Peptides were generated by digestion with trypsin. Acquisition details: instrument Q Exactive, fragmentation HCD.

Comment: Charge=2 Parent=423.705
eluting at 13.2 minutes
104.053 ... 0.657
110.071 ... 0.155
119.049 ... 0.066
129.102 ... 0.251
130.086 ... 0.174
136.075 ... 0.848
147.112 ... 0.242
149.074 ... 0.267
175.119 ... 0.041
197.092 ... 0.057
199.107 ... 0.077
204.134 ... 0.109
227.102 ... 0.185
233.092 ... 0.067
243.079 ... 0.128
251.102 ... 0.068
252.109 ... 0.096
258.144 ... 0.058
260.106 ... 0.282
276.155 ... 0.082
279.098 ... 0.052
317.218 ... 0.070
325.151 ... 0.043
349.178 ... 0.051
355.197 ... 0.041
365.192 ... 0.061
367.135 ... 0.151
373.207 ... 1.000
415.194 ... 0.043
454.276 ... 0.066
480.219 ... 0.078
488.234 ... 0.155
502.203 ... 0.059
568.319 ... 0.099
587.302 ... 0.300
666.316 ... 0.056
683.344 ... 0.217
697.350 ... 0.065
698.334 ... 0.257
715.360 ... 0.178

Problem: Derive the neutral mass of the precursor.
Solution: That works out to 845.395 Da: (m/z − 1.00728) × 2.

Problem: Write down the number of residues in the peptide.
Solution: 7 residues long.

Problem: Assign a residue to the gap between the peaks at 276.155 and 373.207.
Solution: Observed 97.052, residue mass 97.053, matched to proline (P).

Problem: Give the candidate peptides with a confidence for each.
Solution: MQVDPQ(deam)K
Probability: 99%

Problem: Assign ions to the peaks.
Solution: 104.053 [immonium M]; 129.102 [y1-H2O]; 130.086 [y1-NH3]; 147.112 [y1]; 199.107 [PQ(deam)-CO internal]; 227.102 [PQ(deam) internal]; 243.079 [b2-NH3]; 258.144 [y2-H2O]; 260.106 [b2]; 276.155 [y2]; 349.178 [y6-H2O 2+]; 355.197 [y3-H2O]; 373.207 [y3]; 415.194 [p-NH3 2+]; 488.234 [y4]; 587.302 [y5]; 697.350 [y6-H2O]; 698.334 [y6-NH3]; 715.360 [y6]

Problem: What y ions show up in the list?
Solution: y1, y2, y3, y4, y5 and y6.